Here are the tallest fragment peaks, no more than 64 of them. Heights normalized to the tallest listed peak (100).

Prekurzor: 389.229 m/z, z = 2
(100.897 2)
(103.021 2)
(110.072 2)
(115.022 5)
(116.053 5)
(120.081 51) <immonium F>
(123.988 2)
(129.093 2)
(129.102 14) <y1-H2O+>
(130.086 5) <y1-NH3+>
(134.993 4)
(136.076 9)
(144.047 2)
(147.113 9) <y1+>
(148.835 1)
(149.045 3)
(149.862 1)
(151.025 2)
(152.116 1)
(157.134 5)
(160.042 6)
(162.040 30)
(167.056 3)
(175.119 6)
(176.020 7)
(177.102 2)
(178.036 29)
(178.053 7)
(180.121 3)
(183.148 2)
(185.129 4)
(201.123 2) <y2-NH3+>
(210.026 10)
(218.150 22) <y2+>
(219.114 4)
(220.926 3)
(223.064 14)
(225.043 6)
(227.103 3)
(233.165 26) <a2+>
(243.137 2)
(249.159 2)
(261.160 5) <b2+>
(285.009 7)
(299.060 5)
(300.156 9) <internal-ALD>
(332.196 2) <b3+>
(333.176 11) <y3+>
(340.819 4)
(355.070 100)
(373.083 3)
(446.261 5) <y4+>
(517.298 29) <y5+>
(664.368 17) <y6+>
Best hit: LFALDAK
P(correct): 0.99
Chemical formula: C37H60N8O10 | Bond coverage: 6 of 6 | Neutral mass: 776.443 Da | Order not fixed by the main ion series: none

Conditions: Protease for the digest: trypsin. The experiment used Orbitrap Fusion as its mass spectrometer. These are deconvoluted peaks, so an ion of higher charge, the precursor included, can appear at its 1+ m/z.